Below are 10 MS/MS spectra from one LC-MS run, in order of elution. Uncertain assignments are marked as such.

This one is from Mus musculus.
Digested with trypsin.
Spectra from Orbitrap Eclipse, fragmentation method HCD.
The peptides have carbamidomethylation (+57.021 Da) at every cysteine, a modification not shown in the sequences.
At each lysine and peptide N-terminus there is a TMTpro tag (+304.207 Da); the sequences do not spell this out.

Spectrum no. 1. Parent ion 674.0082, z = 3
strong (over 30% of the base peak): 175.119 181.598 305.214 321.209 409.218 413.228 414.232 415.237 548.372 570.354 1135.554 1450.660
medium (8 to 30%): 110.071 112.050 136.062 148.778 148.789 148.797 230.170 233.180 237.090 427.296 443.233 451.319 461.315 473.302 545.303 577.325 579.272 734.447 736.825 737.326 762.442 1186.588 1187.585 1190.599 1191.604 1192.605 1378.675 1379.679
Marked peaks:
451.319: y1 +K
548.372: y2 +P
443.233: y5^2+ +EAD[Cation:Na]
461.315: b1 +R
762.442: b4 +TAE
1135.554: b7 +EED
736.825: b10^2+ +EAD[Cation:Na]
734.447: a4
305.214: cleaved tag
737.326: b10^2+ 13C
Proposed sequence: RTAEEEDEADPK with a sodium ion in place of a proton (+21.982 Da); the site is not settled
Chance of being right: 40%

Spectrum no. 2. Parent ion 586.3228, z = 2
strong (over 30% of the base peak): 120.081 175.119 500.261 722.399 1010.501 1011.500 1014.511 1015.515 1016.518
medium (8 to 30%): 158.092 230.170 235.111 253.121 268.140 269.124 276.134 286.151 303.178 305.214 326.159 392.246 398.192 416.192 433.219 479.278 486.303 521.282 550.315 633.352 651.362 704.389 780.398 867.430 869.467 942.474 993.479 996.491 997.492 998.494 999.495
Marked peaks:
175.119: y1 +R
303.178: y2 +Q
521.282: y4 +AF
780.398: y7 +SAT
392.246: b1 +S
479.278: b2 +S
550.315: b3 +A
651.362: b4 +T
722.399: b5 +A
869.467: b6 +F
158.092: y1-17
286.151: y2-17
433.219: y3-17
633.352: b4-18
704.389: b5-18
120.081: immonium F
305.214: cleaved tag
Proposed sequence: SSATAFQR
Chance of being right: 99%
Modifications: only the fixed ones; Bonds covered: 7 of 7; Protein's organism: Mus musculus; Termini: one end was not made by the enzyme

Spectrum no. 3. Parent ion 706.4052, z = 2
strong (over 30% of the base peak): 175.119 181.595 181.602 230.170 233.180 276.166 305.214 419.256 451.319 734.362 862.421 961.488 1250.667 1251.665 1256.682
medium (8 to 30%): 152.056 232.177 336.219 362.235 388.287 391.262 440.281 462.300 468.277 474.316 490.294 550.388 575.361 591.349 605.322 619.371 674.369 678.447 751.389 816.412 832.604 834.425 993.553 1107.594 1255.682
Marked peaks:
451.319: y1 +K
550.388: y2 +V
678.447: y3 +Q
993.553: y6 +AS[Formyl]E
419.256: b1 +N
490.294: b2 +A
605.322: b3 +S[Formyl]
734.362: b4 +E
862.421: b5 +Q
961.488: b6 +V
391.262: a1
462.300: a2
834.425: a5
305.214: cleaved tag
Proposed sequence: NAS[Formyl]EQVK
Chance of being right: 90%
Modifications: formylation on S3; Bonds covered: 6 of 6; Protein's organism: Mus musculus

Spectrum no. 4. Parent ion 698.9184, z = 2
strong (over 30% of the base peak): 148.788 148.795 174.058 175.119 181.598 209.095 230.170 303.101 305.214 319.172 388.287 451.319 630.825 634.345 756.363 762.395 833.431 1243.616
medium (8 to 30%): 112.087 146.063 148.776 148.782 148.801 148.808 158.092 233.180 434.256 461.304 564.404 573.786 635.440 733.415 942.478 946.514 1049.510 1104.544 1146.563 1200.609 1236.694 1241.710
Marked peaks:
451.319: y1 +K
564.404: y2 +L
635.440: y3 +A
434.256: b1 +E
762.395: b4 +T[Formyl]AQ
833.431: b5 +A
946.514: b6 +L
305.214: cleaved tag
Proposed sequence: ET[Formyl]AQALK
Chance of being right: 40%
Other possibilities: ET[Formyl]AQAIK, probability 40%
The sequence fits with Ile and with Leu.

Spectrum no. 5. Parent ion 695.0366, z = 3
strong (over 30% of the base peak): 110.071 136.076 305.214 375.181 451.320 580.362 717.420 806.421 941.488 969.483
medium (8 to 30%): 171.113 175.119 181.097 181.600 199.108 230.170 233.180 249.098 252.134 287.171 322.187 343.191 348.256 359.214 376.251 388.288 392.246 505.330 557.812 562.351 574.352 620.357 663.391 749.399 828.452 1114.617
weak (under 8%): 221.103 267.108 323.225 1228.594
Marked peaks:
451.320: y1 +K
580.362: y2 +E
717.420: y3 +H
359.214: y3^2+
1114.617: y7
557.812: y7^2+
392.246: b1 +S
505.330: b2 +L
620.357: b3 +S[Formyl]
749.399: b4 +E
806.421: b5 +G
969.483: b6 +Y
562.351: y2-18
828.452: y4-17
941.488: a6
171.113: int(PT-28)
181.097: int(PT-18)
199.108: int(PT)
249.098: int(HE-18)
267.108: int(HE)
110.071: immonium H
136.076: immonium Y
305.214: cleaved tag
Proposed sequence: SLS[Formyl]EGYPTAQHEK
Chance of being right: 90%
Modifications: formylation on S3; Bonds covered: 9 of 12; Protein's organism: Mus musculus

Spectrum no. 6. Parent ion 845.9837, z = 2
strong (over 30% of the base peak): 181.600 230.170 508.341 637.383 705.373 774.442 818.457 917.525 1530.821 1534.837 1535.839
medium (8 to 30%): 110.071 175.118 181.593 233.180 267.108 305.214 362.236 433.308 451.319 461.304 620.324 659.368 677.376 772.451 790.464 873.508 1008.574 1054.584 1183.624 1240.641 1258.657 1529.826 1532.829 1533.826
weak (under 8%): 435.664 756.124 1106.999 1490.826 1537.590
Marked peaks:
451.319: y1 +K
508.341: y2 +G
637.383: y3 +E
774.442: y4 +H
873.508: y5 +V
362.236: b1 +G
461.304: b2 +V
705.373: b4 +S[Formyl]E
818.457: b5 +I
917.525: b6 +V
1054.584: b7 +H
1183.624: b8 +E
1240.641: b9 +G
433.308: a2
677.376: a4
790.464: a5
267.108: int(HE)
110.071: immonium H
305.214: cleaved tag
Proposed sequence: GVS[Formyl]EIVHEGK
Chance of being right: 80%

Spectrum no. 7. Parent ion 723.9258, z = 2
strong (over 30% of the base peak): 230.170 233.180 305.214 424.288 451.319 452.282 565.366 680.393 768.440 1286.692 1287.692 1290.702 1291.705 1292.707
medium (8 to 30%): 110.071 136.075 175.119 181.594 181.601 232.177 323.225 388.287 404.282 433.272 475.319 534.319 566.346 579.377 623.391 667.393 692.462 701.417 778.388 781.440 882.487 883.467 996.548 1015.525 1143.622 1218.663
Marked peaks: none
Proposed sequence: no peptide assigned

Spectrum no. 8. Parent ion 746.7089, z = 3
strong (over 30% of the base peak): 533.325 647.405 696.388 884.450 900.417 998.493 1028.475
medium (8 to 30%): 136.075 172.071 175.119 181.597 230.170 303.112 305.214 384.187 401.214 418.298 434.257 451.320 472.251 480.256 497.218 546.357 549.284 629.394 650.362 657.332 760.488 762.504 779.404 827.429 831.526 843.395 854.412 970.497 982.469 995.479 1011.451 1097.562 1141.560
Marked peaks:
175.119: y1 +R
401.214: y3 +PT[Formyl]
472.251: y4 +A
657.332: y6 +GQ
843.395: y8 +GE
900.417: y9 +G
1028.475: y10 +Q
1141.560: y11 +I
434.257: b1 +E
533.325: b2 +V
696.388: b3 +Y
827.429: b4 +M
884.450: b5 +G
998.493: b6 +N
1097.562: b7 +V
384.187: y3-17
1011.451: y10-17
970.497: a6
172.071: int(GN)
303.112: int(MGN)
136.075: immonium Y
305.214: cleaved tag
Proposed sequence: EVYMGNVIQGGEGQAPT[Formyl]R
Chance of being right: 90%
Modifications: formylation on T17; Bonds covered: 14 of 17; Protein's organism: Mus musculus

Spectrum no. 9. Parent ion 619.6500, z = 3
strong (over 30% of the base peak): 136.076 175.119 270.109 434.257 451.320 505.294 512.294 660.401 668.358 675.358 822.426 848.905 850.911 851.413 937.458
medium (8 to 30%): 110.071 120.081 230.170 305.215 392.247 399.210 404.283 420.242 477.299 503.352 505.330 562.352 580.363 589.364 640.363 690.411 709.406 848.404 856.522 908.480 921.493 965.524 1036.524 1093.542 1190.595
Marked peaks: none
Proposed sequence: none found

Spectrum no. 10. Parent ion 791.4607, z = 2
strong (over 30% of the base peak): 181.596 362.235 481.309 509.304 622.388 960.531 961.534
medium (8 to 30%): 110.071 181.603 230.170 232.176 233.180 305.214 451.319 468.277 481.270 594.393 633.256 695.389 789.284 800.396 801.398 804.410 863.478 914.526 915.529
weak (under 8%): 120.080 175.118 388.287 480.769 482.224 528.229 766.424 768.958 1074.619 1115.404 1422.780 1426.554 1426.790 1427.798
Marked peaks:
451.319: y1 +K
695.389: y3 +S[Formyl]E
766.424: y4 +A
863.478: y5 +P
960.531: y6 +P
480.769: y6^2+
362.235: b1 +G
509.304: b2 +F
622.388: b3 +L
481.309: a2
594.393: a3
120.080: immonium F
305.214: cleaved tag
Proposed sequence: GFLPPAS[Formyl]EK
Chance of being right: 85%
Modifications: formylation on S7; Bonds covered: 7 of 8